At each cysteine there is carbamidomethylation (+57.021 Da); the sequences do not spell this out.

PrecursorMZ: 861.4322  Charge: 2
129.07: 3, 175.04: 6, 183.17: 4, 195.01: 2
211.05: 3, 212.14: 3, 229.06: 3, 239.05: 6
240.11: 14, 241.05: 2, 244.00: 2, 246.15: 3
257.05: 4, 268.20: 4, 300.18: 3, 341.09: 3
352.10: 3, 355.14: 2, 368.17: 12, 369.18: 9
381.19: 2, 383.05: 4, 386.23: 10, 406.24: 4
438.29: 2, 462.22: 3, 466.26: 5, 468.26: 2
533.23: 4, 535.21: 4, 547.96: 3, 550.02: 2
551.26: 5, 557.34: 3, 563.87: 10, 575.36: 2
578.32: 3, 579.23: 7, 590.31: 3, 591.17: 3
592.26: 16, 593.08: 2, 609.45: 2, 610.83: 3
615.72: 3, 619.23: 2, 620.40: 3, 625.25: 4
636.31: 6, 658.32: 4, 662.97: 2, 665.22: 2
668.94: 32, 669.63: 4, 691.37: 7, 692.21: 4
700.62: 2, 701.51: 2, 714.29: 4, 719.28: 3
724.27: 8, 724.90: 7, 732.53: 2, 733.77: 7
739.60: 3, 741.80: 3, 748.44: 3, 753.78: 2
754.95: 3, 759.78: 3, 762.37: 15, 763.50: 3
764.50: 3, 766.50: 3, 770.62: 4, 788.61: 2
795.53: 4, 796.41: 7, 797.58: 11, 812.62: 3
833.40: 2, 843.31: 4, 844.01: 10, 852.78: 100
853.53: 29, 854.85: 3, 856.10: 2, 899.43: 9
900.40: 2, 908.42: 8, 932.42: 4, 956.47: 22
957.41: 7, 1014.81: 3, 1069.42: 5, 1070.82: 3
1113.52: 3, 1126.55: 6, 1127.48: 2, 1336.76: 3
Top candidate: QQEPLGLGHAVWCAR, 99%
Modifications: only the fixed ones | Formula: C75H116N24O21S | Calculated monoisotopic mass: 1720.8468 Da | Precursor error: +1.8 ppm | Bond coverage: 12 of 14 | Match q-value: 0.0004 | Precursor neutral mass: 1720.850 Da
Assigned peaks:
| m/z | ion |
|---|---|
| 175.04 | y1 |
| 239.05 | b2-H2O |
| 240.11 | b2-NH3 |
| 246.15 | y2 |
| 257.05 | b2 |
| 368.17 | b3-H2O |
| 386.23 | b3 |
| 406.24 | y3 |
| 466.26 | b4-NH3 |
| 563.87 | y10++ |
| 578.32 | b5-H2O |
| 579.23 | b5-NH3 |
| 592.26 | y4 |
| 593.08 | y4 M+1 |
| 625.25 | a6 |
| 636.31 | b6-NH3 |
| 668.94 | y12++ |
| 691.37 | y5 |
| 692.21 | y5 M+1 |
| 748.44 | b7-H2O |
| 762.37 | y6 |
| 763.50 | y6 M+1 |
| 766.50 | b7 |
| 797.58 | y14++ |
| 852.78 | precursor-H2O++ |
| 899.43 | y7 |
| 900.40 | y7 M+1 |
| 956.47 | y8 |
| 957.41 | y8 M+1 |
| 1113.52 | b11-NH3 |
| 1126.55 | y10 |
| 1127.48 | y10 M+1 |
| 1336.76 | y12 |

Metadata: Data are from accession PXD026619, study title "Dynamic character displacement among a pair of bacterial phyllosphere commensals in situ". Species listed for the study: Rhizobium sp. Leaf68 and Sphingomonas sp. Leaf257. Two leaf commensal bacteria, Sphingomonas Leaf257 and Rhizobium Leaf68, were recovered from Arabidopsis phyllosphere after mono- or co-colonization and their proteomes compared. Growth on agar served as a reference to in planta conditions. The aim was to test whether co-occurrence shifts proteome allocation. Peptides were generated by digestion with trypsin. Spectra were acquired by HCD fragmentation; the instrument was Orbitrap Fusion. MS2 resolution: low (0.5 m/z tolerance).